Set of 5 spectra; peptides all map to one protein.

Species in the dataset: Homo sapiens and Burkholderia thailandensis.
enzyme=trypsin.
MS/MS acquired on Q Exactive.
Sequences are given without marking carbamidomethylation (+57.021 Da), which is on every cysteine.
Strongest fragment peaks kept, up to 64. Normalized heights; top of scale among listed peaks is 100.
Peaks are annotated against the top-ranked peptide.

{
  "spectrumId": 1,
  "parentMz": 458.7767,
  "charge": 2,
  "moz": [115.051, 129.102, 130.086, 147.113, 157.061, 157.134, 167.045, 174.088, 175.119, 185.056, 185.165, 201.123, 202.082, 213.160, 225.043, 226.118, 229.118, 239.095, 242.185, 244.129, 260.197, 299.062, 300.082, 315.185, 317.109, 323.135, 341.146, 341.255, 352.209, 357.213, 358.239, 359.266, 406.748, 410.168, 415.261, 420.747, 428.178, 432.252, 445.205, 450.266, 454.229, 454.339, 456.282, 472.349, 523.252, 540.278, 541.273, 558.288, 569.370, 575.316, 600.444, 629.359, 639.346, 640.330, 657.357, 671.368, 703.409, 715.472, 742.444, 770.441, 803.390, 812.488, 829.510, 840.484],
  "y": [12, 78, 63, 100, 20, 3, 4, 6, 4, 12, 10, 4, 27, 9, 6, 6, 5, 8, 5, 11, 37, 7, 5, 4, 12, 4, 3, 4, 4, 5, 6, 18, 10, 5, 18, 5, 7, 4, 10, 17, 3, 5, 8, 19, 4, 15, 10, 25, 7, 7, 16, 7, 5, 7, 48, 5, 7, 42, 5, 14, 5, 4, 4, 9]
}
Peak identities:
  147.113 y1+
  260.197 y2+
  359.266 y3+
  472.349 y4+
  600.444 y5+
  715.472 y6+
  358.239 y6++
  829.510 y7+
  415.261 y7++
  202.082 b2+
  317.109 b3+
  445.205 b4+
  558.288 b5+
  657.357 b6+
  770.441 b7+
  129.102 y1-H2O+
  130.086 y1-NH3+
  242.185 y2-H2O+
  341.255 y3-H2O+
  454.339 y4-H2O+
  812.488 y7-NH3+
  406.748 y7-NH3++
  185.056 b2-NH3+
  300.082 b3-NH3+
  428.178 b4-NH3+
  540.278 b5-H2O+
  639.346 b6-H2O+
  640.330 b6-NH3+
  174.088 a2+
  629.359 a6+
  742.444 a7+
  450.266 precursor-NH3++
  185.165 internal LV-CO
  213.160 internal LV
  244.129 internal DK
  357.213 internal DKL
  456.282 internal DKLV
Likeliest peptide: SNDKLVIK
Assignment confidence: 99%

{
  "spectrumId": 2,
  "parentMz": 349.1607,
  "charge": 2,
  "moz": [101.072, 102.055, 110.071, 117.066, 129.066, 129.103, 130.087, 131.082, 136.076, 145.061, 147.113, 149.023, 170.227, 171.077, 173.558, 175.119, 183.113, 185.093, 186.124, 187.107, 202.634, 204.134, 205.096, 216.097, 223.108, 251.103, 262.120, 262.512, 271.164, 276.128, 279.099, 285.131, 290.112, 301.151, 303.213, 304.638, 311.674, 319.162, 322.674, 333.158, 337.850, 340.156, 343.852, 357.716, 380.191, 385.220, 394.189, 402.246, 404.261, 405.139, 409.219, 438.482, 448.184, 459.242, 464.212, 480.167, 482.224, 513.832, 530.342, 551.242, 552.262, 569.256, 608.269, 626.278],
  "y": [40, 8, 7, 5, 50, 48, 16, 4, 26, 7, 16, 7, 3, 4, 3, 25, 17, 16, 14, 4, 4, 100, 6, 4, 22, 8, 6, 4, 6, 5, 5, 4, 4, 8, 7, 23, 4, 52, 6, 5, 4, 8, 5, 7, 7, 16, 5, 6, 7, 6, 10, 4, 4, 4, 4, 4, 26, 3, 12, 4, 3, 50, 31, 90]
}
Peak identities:
  147.113 y1+
  204.134 y2+
  319.162 y3+
  482.224 y4+
  569.256 y5+
  285.131 y5++
  626.278 y6+
  129.066 b2+
  216.097 b3+
  129.103 y1-H2O+
  130.087 y1-NH3+
  186.124 y2-H2O+
  187.107 y2-NH3+
  301.151 y3-H2O+
  464.212 y4-H2O+
  551.242 y5-H2O+
  276.128 y5-H2O++
  608.269 y6-H2O+
  304.638 y6-H2O++
  101.072 a2+
  340.156 precursor-H2O++
  117.066 internal GS-CO
  145.061 internal GS
  223.108 internal SY-CO
  251.103 internal SY
  279.099 internal YD
  136.076 imm. Y
Likeliest peptide: AGSYDGK
Assignment confidence: 99%

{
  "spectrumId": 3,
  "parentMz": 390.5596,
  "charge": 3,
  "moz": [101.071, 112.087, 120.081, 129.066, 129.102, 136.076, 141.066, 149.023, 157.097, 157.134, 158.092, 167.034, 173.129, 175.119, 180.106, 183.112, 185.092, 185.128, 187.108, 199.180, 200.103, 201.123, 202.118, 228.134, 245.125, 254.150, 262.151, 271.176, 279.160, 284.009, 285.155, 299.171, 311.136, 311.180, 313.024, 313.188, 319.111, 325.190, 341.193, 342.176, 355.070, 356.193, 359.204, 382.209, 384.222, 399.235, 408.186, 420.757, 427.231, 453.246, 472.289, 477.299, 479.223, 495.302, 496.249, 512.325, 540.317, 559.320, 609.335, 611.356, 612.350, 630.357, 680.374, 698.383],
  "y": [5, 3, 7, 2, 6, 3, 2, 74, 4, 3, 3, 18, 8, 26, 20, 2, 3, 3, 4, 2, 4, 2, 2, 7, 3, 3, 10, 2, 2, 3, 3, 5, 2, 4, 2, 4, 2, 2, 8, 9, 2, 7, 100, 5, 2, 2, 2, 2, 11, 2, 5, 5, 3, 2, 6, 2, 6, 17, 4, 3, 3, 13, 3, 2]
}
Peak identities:
  175.119 y1+
  262.151 y2+
  359.204 y3+
  180.106 y3++
  472.289 y4+
  559.320 y5+
  630.357 y6+
  129.066 b2+
  228.134 b3+
  356.193 b4+
  427.231 b5+
  540.317 b6+
  611.356 b7+
  698.383 b8+
  158.092 y1-NH3+
  245.125 y2-NH3+
  341.193 y3-H2O+
  342.176 y3-NH3+
  612.350 y6-H2O+
  680.374 b8-H2O+
  101.071 a2+
  399.235 a5+
  129.102 internal GV-CO
  157.097 internal GV
  157.134 internal AL-CO
  173.129 internal SI-CO
  183.112 internal SI-H2O
  185.092 internal PS
  185.128 internal AL
  200.103 internal QA
  201.123 internal SI
  285.155 internal GVQ
  299.171 internal VQA
  313.188 internal QAL
  384.222 internal QALA
  112.087 imm. R-NH3
Likeliest peptide: AGVQALASIPSR
Assignment confidence: 99%

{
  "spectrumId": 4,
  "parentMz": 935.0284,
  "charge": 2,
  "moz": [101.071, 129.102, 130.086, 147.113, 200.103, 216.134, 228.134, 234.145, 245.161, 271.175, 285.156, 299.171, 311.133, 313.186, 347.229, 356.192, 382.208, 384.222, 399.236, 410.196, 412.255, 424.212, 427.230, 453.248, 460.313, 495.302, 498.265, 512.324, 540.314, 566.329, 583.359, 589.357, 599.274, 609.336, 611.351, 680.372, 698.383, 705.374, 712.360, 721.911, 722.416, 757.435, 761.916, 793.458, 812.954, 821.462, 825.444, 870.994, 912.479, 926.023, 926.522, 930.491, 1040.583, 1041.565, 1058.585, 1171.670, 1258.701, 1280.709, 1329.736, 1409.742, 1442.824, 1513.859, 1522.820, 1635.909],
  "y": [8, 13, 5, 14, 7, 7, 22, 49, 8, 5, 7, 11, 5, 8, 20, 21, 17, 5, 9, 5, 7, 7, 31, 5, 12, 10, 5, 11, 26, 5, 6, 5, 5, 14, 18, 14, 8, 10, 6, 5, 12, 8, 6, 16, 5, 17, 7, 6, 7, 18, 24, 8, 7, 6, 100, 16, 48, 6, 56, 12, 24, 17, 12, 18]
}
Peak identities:
  147.113 y1+
  234.145 y2+
  347.229 y3+
  460.313 y4+
  589.357 y5+
  1058.585 y9+
  1171.670 y10+
  1258.701 y11+
  1329.736 y12+
  1442.824 y13+
  721.911 y13++
  1513.859 y14+
  757.435 y14++
  821.462 y15++
  870.994 y16++
  228.134 b3+
  356.192 b4+
  427.230 b5+
  540.314 b6+
  611.351 b7+
  698.383 b8+
  1409.742 b14+
  705.374 b14++
  1522.820 b15+
  761.916 b15++
  1635.909 b16+
  129.102 y1-H2O+
  130.086 y1-NH3+
  216.134 y2-H2O+
  1040.583 y9-H2O+
  1041.565 y9-NH3+
  812.954 y15-NH3++
  680.372 b8-H2O+
  793.458 b9-H2O+
  101.071 a2+
  399.236 a5+
  583.359 a7+
  926.023 precursor-H2O++
  200.103 internal QA
  285.156 internal GVQ
  299.171 internal VQA
  313.186 internal QAL
  384.222 internal QALA
  412.255 internal VQAL
  712.360 internal PSREEL
  926.522 precursor-H2O++ 13C
Likeliest peptide: AGVQALASIPSREELLSK
Assignment confidence: 99%

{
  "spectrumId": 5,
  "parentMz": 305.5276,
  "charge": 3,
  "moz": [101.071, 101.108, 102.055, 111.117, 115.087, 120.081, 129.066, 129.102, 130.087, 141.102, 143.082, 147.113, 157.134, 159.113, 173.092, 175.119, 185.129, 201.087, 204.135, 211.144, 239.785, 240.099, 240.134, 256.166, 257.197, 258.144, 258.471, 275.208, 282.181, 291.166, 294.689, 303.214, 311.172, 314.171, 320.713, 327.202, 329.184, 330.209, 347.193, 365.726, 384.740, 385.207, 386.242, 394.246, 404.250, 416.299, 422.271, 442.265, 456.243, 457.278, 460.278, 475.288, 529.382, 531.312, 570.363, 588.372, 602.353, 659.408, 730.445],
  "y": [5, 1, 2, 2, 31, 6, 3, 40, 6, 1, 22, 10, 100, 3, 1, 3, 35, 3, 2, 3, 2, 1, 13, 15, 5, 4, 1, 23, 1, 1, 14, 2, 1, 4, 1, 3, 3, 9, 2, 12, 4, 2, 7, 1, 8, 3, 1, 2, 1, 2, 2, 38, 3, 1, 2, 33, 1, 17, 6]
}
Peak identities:
  147.113 y1+
  275.208 y2+
  404.250 y3+
  475.288 y4+
  588.372 y5+
  294.689 y5++
  659.408 y6+
  330.209 y6++
  730.445 y7+
  365.726 y7++
  422.271 y8++
  185.129 b2+
  256.166 b3+
  327.202 b4+
  384.740 b8++
  129.102 y1-H2O+
  130.087 y1-NH3+
  257.197 y2-H2O+
  386.242 y3-H2O+
  457.278 y4-H2O+
  570.363 y5-H2O+
  157.134 a2+
  115.087 internal AA-CO
  143.082 internal AA
  173.092 internal AE-CO
  201.087 internal AE
  240.134 internal EK-H2O
  258.144 internal EK
  311.172 internal AEK-H2O
  314.171 internal LAE
  329.184 internal AEK
  385.207 internal ALAE
  442.265 internal LAEK
  101.108 imm. K
  102.055 imm. E
Likeliest peptide: ALAALAEKK
Assignment confidence: 99%

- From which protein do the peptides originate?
  Large ribosomal subunit protein uL10 (rplJ, Q2SU17, Burkholderia thailandensis).

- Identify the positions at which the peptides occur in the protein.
  SNDKLVIK (101-108), AGSYDGK (109-115), AGVQALASIPSR (120-131), AGVQALASIPSREELLSK (120-137), ALAALAEKK (152-160).

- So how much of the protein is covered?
  42 of 165 residues, which is 25%.